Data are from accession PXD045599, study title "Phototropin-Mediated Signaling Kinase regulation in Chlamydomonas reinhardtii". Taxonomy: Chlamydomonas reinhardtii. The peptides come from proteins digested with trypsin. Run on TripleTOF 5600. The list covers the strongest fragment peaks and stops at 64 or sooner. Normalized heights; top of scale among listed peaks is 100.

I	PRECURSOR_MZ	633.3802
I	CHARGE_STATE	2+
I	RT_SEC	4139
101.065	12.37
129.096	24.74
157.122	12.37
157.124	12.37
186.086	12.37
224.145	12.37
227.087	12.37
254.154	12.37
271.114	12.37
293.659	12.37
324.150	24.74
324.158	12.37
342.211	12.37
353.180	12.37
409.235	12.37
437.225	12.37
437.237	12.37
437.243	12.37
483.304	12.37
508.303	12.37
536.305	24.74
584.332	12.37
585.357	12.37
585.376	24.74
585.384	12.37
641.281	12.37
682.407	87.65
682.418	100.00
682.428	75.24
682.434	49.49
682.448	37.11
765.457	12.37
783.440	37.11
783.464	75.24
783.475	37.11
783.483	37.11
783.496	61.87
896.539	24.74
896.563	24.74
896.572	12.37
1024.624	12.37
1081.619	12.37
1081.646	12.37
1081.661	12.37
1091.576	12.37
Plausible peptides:
  ALGQLTPPEIVK - 0.99
PTMs: none; Formula: C58H100N14O17; Mass error: +5.3 ppm; Cleavages seen: 6 of 11; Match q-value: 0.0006; Source protein: phosphopyruvate hydratase (CHLRE_12g513200v5, A8JH98); Residues: 38-49; Order taken from the database: A1-L2, P8-K12
Peak labels: 353.180 (b4-NH3), 437.237 (int. PPEI), 536.305 (int. PPEIV), 584.332 (b6), 585.357 (y5), 682.418 (y6), 765.457 (y7-H2O), 783.464 (y7), 896.539 (y8), 1024.624 (y9), 1081.619 (y10)